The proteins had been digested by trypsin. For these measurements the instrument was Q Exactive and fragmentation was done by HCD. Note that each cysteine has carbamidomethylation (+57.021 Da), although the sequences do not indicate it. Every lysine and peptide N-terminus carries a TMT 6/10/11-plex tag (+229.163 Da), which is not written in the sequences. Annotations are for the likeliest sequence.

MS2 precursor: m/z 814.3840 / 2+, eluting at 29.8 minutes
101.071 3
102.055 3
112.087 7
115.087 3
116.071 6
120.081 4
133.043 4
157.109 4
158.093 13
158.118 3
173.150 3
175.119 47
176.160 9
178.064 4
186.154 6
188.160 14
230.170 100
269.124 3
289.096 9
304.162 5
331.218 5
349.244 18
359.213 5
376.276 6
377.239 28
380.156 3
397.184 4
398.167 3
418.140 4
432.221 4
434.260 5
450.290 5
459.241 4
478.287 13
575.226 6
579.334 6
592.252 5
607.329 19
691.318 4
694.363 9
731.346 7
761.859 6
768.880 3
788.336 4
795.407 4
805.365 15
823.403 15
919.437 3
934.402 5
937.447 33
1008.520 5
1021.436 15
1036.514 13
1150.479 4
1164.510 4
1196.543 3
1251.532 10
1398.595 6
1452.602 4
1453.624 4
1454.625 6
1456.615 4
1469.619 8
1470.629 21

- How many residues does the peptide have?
  Its length is 11 residues.

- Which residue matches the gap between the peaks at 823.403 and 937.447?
  Gap of 114.044 observed, consistent with residue mass 114.043 for asparagine (N).

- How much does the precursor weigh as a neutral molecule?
  With 1.00728 as the proton mass, (m/z − 1.00728) × 2 = 1626.753 Da.

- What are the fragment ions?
  * 175.119 = y1
* 304.162 = y2
* 432.221 = y3
* 592.252 = y4
* 691.318 = y5
* 805.365 = y6
* 934.402 = y7
* 1021.436 = y8
* 1150.479 = y9
* 1251.532 = y10
* 377.239 = b1
* 478.287 = b2
* 607.329 = b3
* 694.363 = b4
* 823.403 = b5
* 937.447 = b6
* 1036.514 = b7
* 1196.543 = b8
* 157.109 = y1-H2O
* 158.093 = y1-NH3
* 575.226 = y4-NH3
* 788.336 = y6-NH3
* 919.437 = b6-H2O
* 349.244 = a1
* 450.290 = a2
* 579.334 = a3
* 795.407 = a5
* 1008.520 = a7
* 289.096 = CQ internal
* 418.140 = CQE internal
* 101.071 = Q immonium
* 102.055 = E immonium
* 112.087 = R-NH3 immonium
* 120.081 = F immonium
* 133.043 = C(cam) immonium
* 230.170 = whole tag

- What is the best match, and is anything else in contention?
  FTESENVCQER
ID confidence: 0.99

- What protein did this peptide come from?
  Afamin (Afm, O89020), residues 333 to 343.